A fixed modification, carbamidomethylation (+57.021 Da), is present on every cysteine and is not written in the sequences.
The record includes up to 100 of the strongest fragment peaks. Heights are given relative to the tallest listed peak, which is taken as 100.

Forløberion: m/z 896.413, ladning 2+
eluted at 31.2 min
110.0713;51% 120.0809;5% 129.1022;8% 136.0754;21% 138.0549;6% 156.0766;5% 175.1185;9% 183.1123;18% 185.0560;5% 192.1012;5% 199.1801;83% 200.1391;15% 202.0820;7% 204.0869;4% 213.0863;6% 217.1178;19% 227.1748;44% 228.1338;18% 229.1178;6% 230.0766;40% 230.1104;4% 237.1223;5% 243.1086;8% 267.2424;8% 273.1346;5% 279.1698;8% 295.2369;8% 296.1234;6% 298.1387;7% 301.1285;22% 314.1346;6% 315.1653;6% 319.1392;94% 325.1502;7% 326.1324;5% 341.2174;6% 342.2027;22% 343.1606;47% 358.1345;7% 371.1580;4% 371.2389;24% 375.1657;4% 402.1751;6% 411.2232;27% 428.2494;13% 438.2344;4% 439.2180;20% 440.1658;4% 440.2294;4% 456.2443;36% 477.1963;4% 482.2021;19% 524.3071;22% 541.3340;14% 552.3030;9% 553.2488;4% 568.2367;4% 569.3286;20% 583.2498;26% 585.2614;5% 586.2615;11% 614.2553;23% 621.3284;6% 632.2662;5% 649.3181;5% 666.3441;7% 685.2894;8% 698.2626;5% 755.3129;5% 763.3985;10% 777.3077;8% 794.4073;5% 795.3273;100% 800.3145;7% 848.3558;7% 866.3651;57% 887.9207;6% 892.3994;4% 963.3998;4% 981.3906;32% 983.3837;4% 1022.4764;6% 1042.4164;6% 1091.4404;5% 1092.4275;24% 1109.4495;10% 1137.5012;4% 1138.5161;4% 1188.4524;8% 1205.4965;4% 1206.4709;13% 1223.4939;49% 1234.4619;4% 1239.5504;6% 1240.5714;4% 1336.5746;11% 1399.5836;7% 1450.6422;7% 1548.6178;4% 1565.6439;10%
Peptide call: LLDNLNQDAPDTYHY (confident)
Molecular formula: C79H114N20O28
Calculated monoisotopic mass: 1790.8111 Da
Explained intensity: 72%
Backbone bonds with an ion: 11 of 14
From protein: Deoxyribonuclease-1 (DNASE1, P24855)
Species: Homo sapiens
Residues whose order the peaks leave open: P10-D11, H14-Y15
Assignments: 319.1392 is y2 +HY | 482.2021 is y3 +Y | 583.2498 is y4 +T | 795.3273 is y6 +PD | 866.3651 is y7 +A | 981.3906 is y8 +D | 1109.4495 is y9 +Q | 1223.4939 is y10 +N | 1336.5746 is y11 +L | 1565.6439 is y13 +DN | 227.1748 is b2 +LL | 342.2027 is b3 +D | 456.2443 is b4 +N | 569.3286 is b5 +L | 301.1285 is y2-H2O | 848.3558 is y7-H2O | 1091.4404 is y9-H2O | 1092.4275 is y9-NH3 | 1206.4709 is y10-NH3 | 1548.6178 is y13-NH3 | 438.2344 is b4-H2O | 439.2180 is b4-NH3 | 552.3030 is b5-NH3 | 666.3441 is b6-NH3 | 794.4073 is b7-NH3 | 199.1801 is a2 | 428.2494 is a4 | 541.3340 is a5 | 200.1391 is int NL-CO | 202.0820 is int DN-CO | 213.0863 is int PD | 228.1338 is int NL | 229.1178 is int LD | 230.0766 is int DN | 243.1086 is int NQ | 296.1234 is int PDT-H2O | 314.1346 is int PDT | 343.1606 is int LDN | 358.1345 is int NQD | 402.1751 is int TYH | 477.1963 is int PDTY | 614.2553 is int PDTYH | 110.0713 is imm. H | 136.0754 is imm. Y

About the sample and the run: Species sampled: Homo sapiens. Sample conditions: material: urine; clinical group: healthy; extract: protein fraction (ultrafiltration retentate, digested); fraction: fraction 3-5; method: LC-MS/MS, Q Exactive. Fragmentation type: HCD.